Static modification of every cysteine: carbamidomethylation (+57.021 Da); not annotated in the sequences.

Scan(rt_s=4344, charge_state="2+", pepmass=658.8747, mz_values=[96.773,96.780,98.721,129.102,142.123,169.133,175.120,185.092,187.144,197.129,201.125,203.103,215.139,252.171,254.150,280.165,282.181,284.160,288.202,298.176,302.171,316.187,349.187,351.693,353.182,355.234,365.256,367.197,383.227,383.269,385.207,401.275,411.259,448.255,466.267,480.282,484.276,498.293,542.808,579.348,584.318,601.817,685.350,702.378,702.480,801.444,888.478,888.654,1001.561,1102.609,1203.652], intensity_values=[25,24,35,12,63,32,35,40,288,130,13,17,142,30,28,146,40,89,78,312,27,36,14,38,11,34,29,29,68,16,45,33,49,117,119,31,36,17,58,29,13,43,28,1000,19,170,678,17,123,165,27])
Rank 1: ITTISVPTSELR
Estimated probability: 99%
Calculated monoisotopic mass: 1315.7347 Da
Share of listed intensity explained: 77%
Cleavages seen: 8 of 11
From protein: Amidase enhancer (lytB, Q02113)
Location: 628-639
Protein's organism: Bacillus subtilis
Peak identities: 175.120: y1 +R | 288.202: y2 +L | 702.378: y6 | 351.693: y6(2+) | 801.444: y7 +V | 888.478: y8 +S | 1001.561: y9 +I | 1102.609: y10 +T | 1203.652: y11 +T | 215.139: b2 +IT | 316.187: b3 +T | 685.350: y6-NH3 | 542.808: y10-H2O(2+) | 197.129: b2-H2O | 298.176: b3-H2O | 411.259: b4-H2O | 498.293: b5-H2O | 187.144: a2 | 185.092: internal TT-H2O | 201.125: internal IS | 203.103: internal TT | 284.160: internal SVP | 302.171: internal TIS | 385.207: internal SVPT

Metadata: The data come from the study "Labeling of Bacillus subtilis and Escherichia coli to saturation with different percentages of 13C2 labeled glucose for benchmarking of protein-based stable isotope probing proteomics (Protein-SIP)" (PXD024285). The study's record names Escherichia coli and Bacillus subtilis subsp. subtilis 6051-HGW. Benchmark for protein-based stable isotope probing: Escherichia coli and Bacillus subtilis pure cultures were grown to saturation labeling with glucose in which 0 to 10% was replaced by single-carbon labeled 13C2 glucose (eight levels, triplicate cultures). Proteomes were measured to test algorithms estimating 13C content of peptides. Experimental condition: strain: ATCC 6051; material: cells; medium: Bacillus minimal medium with glucose; treatment: glucose-2-13C labeling; dose: 0% 13C2 glucose (natural abundance). Digestion was done with trypsin. Acquisition: HCD on Q Exactive Plus.